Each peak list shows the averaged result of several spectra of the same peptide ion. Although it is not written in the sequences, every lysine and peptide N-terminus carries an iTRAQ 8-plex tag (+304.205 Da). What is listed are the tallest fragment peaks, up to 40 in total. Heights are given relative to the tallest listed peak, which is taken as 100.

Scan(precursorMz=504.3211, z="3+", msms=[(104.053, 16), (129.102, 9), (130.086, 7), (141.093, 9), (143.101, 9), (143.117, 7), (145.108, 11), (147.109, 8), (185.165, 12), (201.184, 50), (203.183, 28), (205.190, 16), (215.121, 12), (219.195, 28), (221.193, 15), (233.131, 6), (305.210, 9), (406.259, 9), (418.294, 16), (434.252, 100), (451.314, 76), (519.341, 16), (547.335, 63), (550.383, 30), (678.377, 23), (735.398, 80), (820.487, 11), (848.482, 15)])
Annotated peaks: immonium M (104.053); intact tag (305.210); a1 (406.259); b1 (434.252); y1 (451.314); a2 (519.341); b2 (547.335); y2 (550.383); b3 (678.377); b4 (735.398); a5 (820.487); b5 (848.482)
Sequence: ELMGLLVK
Match probability: 99%
Elemental formula: C55[13C]14H123N15[15N]2O17S | Monoisotopic mass: 1509.9414 Da | Explained intensity: 65% | Source protein: Probable phosphoglucomutase, cytoplasmic 2 (At1g70730, Q9SGC1) | Location: 462-469 | Order taken from the database: none

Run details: The sample is from Arabidopsis thaliana. Fragmentation | HCD.